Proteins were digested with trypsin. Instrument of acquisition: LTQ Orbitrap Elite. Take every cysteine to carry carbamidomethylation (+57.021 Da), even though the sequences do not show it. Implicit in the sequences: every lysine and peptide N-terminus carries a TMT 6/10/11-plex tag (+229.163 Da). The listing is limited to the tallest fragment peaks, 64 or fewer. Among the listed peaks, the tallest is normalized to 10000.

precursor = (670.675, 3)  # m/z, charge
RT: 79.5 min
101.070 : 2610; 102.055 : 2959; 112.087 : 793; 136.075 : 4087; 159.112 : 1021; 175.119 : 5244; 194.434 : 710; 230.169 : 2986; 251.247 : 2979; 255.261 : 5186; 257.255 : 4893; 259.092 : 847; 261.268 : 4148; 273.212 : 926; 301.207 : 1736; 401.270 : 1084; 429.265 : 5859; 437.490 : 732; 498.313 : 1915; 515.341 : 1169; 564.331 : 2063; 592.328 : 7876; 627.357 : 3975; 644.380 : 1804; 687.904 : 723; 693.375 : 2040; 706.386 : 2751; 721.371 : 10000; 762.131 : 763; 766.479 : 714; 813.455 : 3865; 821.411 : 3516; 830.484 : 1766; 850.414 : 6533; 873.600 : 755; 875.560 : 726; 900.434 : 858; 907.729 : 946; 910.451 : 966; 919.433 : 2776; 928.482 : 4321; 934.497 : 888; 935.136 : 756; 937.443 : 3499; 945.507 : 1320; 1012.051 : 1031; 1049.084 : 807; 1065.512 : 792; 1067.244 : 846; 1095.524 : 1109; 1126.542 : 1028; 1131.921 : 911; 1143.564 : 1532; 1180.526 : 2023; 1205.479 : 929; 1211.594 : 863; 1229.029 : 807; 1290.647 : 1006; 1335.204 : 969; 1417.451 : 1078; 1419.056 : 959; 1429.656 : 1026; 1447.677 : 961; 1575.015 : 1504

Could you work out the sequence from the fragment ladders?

The 3+ precursor at m/z 670.675 corresponds to a neutral mass of 2009.003 Da.

Start at 19.018 (water plus a proton) and follow the y series from the C-terminus:
y1 175.119: +156.101 = R
y 515.341: +340.222 = an unread stretch
y 644.380: +129.039 = E
y 830.484: +186.104 = a gap (could be S + V, in either order)
y 945.507: +115.023 = D
From the last y ion to the intact peptide (MH+): 1064.50 = an unread stretch

We read the b series from the N-terminus, starting from a proton (1.007):
b1 301.207: +300.200 = A with the terminal +229.16
b2 429.265: +128.058 = Q
b3 592.328: +163.063 = Y
b4 721.371: +129.043 = E
b5 850.414: +129.043 = E
b6 937.443: +87.029 = S
b7 1065.512: +128.069 = Q
b8 1180.526: +115.014 = D

Result: AQYEESQD<186.104>E<340.222>R, incomplete where a mass is shown.

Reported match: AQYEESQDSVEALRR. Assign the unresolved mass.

The gap of 186.104 is SV, calculated 186.100.
The gap of 340.222 is ALR, calculated 340.222.
Total: 2009.002 Da calculated, 2009.003 Da from the precursor.

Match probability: 99%
Peak annotations: y1 175.119; y4 515.341; y5 644.380; y7 830.484; y8 945.507; b1 301.207; b2 429.265; b3 592.328; b4 721.371; b5 850.414; b6 937.443; b7 1065.512; b8 1180.526; y4-NH3 498.313; y5-NH3 627.357; y7-NH3 813.455; y8-NH3 928.482; y10-NH3 1143.564; b6-H2O 919.433; a1 273.212; a2 401.270; a3 564.331; a4 693.375; int(EE) 259.092; imm(Q) 101.070; imm(E) 102.055; imm(R-NH3) 112.087; imm(Y) 136.075; tag ion 230.169